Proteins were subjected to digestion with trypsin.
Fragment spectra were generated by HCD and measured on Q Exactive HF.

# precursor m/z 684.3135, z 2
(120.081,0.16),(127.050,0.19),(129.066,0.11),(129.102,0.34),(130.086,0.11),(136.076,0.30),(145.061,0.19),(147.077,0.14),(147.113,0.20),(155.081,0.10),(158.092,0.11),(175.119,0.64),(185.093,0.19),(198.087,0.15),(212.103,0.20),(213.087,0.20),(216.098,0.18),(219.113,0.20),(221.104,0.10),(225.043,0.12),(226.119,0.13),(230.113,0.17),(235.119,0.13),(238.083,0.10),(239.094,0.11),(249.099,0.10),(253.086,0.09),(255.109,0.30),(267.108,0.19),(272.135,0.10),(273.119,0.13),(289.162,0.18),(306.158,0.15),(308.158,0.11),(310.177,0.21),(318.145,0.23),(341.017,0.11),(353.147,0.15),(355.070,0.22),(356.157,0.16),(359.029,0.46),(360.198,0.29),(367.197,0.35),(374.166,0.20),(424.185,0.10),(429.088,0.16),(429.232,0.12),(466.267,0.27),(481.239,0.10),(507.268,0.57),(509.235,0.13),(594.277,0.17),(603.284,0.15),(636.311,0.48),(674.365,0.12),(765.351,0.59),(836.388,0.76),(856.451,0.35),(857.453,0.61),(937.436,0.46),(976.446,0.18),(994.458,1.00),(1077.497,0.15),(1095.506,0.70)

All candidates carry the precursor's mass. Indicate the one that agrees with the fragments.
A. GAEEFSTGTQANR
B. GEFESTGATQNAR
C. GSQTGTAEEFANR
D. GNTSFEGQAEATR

C.

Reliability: 0.99
Identified fragments: y9 = 994.458 | y7 = 836.388 | y10 = 1095.506 | y1 = 175.119 | y6 = 765.351 | y4 = 507.268 | y5 = 636.311 | y8 = 937.436 | b3-18 = 255.109 | y3 = 360.198 | int FA = 219.113 | int QT-18 = 212.103 | b4 = 374.166 | b2-18 = 127.050 | b2 = 145.061 | y2 = 289.162 | int SQ = 216.098 | y9-18 = 976.446 | int QT = 230.113 | imm F = 120.081 | b4-18 = 356.157 | int SQ-18 = 198.087 | y10-18 = 1077.497 | b3 = 273.119 | y1-17 = 158.092 | y2-17 = 272.135